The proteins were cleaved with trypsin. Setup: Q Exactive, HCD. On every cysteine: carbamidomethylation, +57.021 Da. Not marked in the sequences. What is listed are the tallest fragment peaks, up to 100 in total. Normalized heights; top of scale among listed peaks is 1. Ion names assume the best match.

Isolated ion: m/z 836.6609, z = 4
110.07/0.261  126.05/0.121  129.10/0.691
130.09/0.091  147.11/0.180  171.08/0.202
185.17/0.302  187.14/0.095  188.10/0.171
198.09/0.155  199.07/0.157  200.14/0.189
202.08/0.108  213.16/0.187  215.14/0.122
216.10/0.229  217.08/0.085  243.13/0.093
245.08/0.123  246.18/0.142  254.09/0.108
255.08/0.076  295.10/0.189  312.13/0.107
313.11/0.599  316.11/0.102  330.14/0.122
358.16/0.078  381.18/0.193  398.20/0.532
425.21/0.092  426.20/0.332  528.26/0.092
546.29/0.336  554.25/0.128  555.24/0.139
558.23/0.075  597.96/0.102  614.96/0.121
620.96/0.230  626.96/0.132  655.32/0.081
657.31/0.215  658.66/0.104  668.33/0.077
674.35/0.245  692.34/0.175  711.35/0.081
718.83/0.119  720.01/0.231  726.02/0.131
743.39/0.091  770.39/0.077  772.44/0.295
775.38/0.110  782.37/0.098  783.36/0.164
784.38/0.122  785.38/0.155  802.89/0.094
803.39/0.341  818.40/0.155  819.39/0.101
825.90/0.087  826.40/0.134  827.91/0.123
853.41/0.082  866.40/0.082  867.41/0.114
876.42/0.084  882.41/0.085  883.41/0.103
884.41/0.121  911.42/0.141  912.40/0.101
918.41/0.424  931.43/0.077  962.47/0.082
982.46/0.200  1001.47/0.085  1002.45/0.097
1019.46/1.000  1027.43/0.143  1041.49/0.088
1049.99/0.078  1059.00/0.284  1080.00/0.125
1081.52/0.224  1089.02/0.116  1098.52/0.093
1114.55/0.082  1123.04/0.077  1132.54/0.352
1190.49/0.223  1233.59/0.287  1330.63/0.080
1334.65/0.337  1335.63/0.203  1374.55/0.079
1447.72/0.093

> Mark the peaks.
- y1, 147.11
- y2, 246.18
- y5, 546.29
- y6, 674.35
- y7, 803.39
- y8, 918.41
- y9, 1019.46
- y10, 1132.54
- y11, 1233.59
- y12, 1334.65
- y13, 1447.72
- y20²⁺, 1059.00
- y21²⁺, 1123.04
- b2, 216.10
- b3, 330.14
- b25²⁺, 1335.63
- y1-H2O, 129.10
- y1-NH3, 130.09
- y6-NH3, 657.31
- y7-H2O, 785.38
- y9-H2O, 1001.47
- y9-NH3, 1002.45
- y10-H2O, 1114.55
- y15-NH3²⁺, 802.89
- y20-H2O²⁺, 1049.99
- b2-H2O, 198.09
- b2-NH3, 199.07
- b3-H2O, 312.13
- b3-NH3, 313.11
- b4-H2O, 425.21
- b4-NH3, 426.20
- b5-H2O, 554.25
- b5-NH3, 555.24
- b6-NH3, 668.33
- b7-H2O, 782.37
- b7-NH3, 783.36
- b8-H2O, 911.42
- b8-NH3, 912.40
- b9-H2O, 982.46
- b10-H2O, 1081.52
- b15-H2O²⁺, 784.38
- b16-NH3²⁺, 853.41
- a2, 188.10
- internal LT-CO, 187.14
- internal SN, 202.08
- internal LT, 215.14
- internal TD, 217.08
- internal IE, 243.13
- internal DE, 245.08
- internal DEA, 316.11
- internal ELD, 358.16
- imm H, 110.07

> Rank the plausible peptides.
QSNIELDEAVKPSSSHSSLTTITDEQGNEVK
ID confidence: firm, 99%